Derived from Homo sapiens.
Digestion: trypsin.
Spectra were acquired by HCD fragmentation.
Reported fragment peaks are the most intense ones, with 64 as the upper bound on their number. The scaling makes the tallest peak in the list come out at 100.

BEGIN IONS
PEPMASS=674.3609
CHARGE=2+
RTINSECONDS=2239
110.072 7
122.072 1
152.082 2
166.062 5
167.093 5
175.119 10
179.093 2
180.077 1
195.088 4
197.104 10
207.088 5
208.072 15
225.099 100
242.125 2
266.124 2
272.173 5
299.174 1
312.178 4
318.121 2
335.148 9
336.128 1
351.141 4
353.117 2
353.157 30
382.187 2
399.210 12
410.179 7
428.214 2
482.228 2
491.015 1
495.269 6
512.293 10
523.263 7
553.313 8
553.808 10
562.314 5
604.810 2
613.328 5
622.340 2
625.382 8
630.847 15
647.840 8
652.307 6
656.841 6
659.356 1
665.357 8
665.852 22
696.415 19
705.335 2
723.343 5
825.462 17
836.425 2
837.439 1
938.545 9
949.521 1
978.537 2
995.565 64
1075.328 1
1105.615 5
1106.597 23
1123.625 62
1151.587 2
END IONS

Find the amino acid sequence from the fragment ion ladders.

The uncharged mass of the precursor at m/z 674.3609 (2+) is 1346.707 Da.

With water plus a proton (19.018) as the starting point, the y ladder from the C-terminus reads:
y1 175.119: +156.101 = R
y2 312.178: +137.059 = H
y3 399.210: +87.032 = S
y4 512.293: +113.083 = L/I
y5 625.382: +113.089 = L/I
y6 696.415: +71.033 = A
y7 825.462: +129.047 = E
y8 938.545: +113.083 = L/I
y9 995.565: +57.020 = G
y10 1123.625: +128.060 = Q
From the last y ion to the intact peptide (MH+): 224.09 = tentatively H + S, order unknown

The b series is read from the N-terminus and starts from a proton (1.007):
b2 225.099: +224.092 = tentatively H + S, order unknown
b3 353.157: +128.058 = Q
b4 410.179: +57.022 = G
b5 523.263: +113.084 = L/I
b6 652.307: +129.044 = E
b7 723.343: +71.036 = A
b8 836.425: +113.082 = L/I
b9 949.521: +113.096 = L/I
From the last b ion to the whole peptide (MH+ - H2O): 380.18 = a gap of unknown composition

Sequence with mass gaps: [gap 224.092]QGLEALLSHR. L is written for L/I.

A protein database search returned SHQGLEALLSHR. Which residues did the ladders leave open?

224.092: SH, 224.091 by calculation
Peptide mass: 1346.705 Da (calculated).

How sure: 0.99
Peak assignments:
b2 225.099
y9 995.565
y10 1123.625
b3 353.157
y10-NH3 1106.597
parent-NH3++ 665.852
y6 696.415
y7 825.462
y11++ 630.847
y3 399.210
y1 175.119
y10-NH3++ 553.808
y4 512.293
a2 197.104
y8 938.545
b3-H2O 335.148
y10-H2O++ 553.313
parent-H2O++ 665.357
y5 625.382
b4 410.179
Imm-H 110.072
b5 523.263
b6 652.307
y4-NH3 495.269
y10-H2O 1105.615
b2-H2O 207.088
b7 723.343
y10++ 562.314
y2 312.178
int HQ 266.124
b8 836.425
b7-H2O 705.335
y3-NH3 382.187
y9-NH3 978.537
int QGLE 428.214
b9 949.521
int QGL 299.174
b3-NH3 336.128